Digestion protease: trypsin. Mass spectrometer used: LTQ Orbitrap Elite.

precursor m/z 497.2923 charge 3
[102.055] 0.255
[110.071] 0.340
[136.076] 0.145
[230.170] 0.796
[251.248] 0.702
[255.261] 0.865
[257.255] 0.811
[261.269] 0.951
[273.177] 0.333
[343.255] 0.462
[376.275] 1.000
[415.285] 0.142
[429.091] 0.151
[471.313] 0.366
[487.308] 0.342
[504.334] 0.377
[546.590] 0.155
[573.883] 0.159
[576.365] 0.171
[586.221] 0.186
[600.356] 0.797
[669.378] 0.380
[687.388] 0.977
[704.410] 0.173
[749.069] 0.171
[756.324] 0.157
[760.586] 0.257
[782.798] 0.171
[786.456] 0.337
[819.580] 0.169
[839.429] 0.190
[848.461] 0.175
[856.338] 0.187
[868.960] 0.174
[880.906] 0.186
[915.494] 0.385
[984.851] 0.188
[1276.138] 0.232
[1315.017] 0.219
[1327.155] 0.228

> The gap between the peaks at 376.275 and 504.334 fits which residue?
The separation is 128.059, consistent with glutamine (Q) at residue mass 128.059.

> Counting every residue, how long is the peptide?
A total of 9 residues.

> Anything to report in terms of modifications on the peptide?
Yes - a TMT 6/10/11-plex tag on the N-terminus and a TMT 6/10/11-plex tag on K9.

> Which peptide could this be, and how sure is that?
(tmt)-LQESVEAQK(tmt) (99%)

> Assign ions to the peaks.
m/z 102.055: imm E
m/z 230.170: tag ion
m/z 343.255: b1
m/z 376.275: y1
m/z 471.313: b2
m/z 487.308: y2-NH3
m/z 504.334: y2
m/z 600.356: b3
m/z 669.378: b4-H2O
m/z 687.388: b4
m/z 704.410: y4
m/z 786.456: b5
m/z 915.494: b6

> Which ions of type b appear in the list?
b1, b2, b3, b4, b5 and b6.

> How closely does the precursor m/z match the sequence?
m/z calculated: 497.2924. Resulting error: -0.2 ppm.

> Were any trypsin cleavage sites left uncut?
None.